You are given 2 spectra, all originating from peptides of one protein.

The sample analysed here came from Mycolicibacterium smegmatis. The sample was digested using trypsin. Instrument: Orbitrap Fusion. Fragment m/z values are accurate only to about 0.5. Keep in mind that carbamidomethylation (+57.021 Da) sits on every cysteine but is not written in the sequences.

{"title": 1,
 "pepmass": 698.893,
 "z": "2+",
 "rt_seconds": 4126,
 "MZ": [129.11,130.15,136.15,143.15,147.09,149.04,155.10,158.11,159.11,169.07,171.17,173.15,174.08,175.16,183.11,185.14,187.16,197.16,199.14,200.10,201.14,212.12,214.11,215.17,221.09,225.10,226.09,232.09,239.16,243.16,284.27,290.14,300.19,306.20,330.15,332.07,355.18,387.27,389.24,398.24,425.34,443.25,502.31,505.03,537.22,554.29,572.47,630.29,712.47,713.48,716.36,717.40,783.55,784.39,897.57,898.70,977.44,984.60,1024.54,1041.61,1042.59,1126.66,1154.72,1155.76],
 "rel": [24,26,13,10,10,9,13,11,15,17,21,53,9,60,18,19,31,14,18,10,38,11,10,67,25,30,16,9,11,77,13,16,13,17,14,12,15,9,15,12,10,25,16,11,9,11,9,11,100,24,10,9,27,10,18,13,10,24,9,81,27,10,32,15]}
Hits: {"LELGSNAPLIVDR": "99%"}
Annotation: y1-NH3 158.11; y1 175.16; a2 215.17; b2-H2O 225.10; b2 243.16; y2 290.14; y3 389.24; y4 502.31; y6 712.47; y6 M+1 713.48; y7 783.55; y7 M+1 784.39; y8 897.57; y8 M+1 898.70; y9 984.60; y10-NH3 1024.54; y10 1041.61; y10 M+1 1042.59; y11 1154.72; y11 M+1 1155.76

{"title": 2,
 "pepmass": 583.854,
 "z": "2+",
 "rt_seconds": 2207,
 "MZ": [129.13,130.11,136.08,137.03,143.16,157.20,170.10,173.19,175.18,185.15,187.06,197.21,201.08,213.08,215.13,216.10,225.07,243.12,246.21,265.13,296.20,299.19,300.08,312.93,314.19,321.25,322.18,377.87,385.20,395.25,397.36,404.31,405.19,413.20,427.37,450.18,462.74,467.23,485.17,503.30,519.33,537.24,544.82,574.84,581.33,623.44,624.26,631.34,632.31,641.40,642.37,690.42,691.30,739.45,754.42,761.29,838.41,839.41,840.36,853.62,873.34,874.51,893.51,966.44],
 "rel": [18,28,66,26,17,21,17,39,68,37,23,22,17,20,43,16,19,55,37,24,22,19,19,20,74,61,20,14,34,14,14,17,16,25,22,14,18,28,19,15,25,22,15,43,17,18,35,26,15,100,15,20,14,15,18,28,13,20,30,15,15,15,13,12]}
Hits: {"ELAVIPVGGRR": "99%"}
Annotation: y1 175.18; a2 215.13; b2-H2O 225.07; b2 243.12; b3-H2O 296.20; b3 314.19; y6^2 321.25; y7^2 377.87; b4-H2O 395.25; b4 413.20; y8^2 or y4-H2O 427.37; y10^2 519.33; precursor-H2O^2 574.84; b6 623.44; y6 641.40; y6 M+1 642.37; y7 754.42; y8 853.62

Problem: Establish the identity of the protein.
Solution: Aldehyde Dehydrogenase (MSMEI_2110, I7FAK0).

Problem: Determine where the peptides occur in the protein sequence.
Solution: ELAVIPVGGRR (39-49), LELGSNAPLIVDR (255-267).

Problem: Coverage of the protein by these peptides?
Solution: 5% of the sequence (24 out of 480 residues).